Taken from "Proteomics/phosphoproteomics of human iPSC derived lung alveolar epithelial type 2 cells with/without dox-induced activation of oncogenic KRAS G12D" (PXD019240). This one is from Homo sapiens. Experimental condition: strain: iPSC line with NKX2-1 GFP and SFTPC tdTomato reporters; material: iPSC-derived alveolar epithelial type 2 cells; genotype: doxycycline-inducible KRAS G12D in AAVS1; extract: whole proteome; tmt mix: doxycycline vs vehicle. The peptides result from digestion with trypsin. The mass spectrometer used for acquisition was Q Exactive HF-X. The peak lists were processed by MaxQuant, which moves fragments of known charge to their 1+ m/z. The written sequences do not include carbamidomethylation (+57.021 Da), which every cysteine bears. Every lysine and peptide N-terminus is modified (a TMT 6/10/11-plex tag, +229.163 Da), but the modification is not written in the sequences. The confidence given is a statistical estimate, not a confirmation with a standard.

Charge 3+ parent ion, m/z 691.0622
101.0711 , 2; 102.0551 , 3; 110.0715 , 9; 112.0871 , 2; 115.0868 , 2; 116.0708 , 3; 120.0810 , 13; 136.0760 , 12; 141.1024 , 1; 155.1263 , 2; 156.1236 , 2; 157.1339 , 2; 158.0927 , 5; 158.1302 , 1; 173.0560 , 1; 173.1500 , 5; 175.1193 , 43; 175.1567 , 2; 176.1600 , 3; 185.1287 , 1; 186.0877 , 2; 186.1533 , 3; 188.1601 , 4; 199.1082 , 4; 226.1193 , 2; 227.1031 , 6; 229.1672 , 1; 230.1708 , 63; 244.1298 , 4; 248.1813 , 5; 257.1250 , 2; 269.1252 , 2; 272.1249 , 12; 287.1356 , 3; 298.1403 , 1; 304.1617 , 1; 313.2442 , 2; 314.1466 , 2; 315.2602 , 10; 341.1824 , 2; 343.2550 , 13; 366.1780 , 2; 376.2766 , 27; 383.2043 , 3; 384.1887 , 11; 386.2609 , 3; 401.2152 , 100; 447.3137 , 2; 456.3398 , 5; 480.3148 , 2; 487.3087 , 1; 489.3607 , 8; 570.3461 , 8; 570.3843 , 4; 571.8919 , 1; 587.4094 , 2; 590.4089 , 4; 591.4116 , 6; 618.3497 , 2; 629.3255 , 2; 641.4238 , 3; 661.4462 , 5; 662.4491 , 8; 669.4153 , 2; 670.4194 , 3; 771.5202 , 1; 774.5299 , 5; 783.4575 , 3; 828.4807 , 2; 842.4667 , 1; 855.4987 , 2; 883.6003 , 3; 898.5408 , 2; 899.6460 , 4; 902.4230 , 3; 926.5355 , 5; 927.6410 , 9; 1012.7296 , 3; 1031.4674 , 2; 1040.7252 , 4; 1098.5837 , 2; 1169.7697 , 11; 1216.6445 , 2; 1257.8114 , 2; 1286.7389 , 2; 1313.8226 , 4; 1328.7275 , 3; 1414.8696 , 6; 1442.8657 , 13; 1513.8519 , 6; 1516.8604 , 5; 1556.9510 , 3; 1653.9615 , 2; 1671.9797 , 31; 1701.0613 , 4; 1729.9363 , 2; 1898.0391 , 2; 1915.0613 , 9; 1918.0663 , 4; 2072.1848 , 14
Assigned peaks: 175.12 (y1 +R) | 304.16 (y2 +E) | 401.22 (y3 +P) | 629.33 (y5 +LD) | 902.42 (y8 +SGE) | 1031.47 (y9 +E) | 343.26 (b1 +I) | 456.34 (b2 +L) | 570.38 (b3 +N) | 927.64 (b4 +K) | 1040.73 (b5 +I) | 1169.77 (b6 +E) | 1313.82 (b8 +SG) | 1442.87 (b9 +E) | 158.09 (y1-NH3) | 287.14 (y2-NH3) | 383.20 (y3-H2O) | 384.19 (y3-NH3) | 1653.96 (b11-NH3) | 315.26 (a1) | 899.65 (a4) | 1012.73 (a5) | 1414.87 (a9) | 102.06 (immonium E) | 112.09 (immonium R-NH3) | 230.17 (whole tag)
Best hit: ILNKIESGELDPER (99%)
PTMs: only the fixed ones
Calculated monoisotopic mass: 2070.1727 Da
Precursor error: -3.8 ppm
Intensity explained: 51%
Cleavages seen: 11 of 13
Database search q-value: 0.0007
Source protein: Ras-related protein Rab-4A (RAB4A, P20338)
Protein positions: 174-187
Species: Homo sapiens
Observed mass: 2070.165 Da
Residues whose order the peaks leave open: S7-G8, L10-D11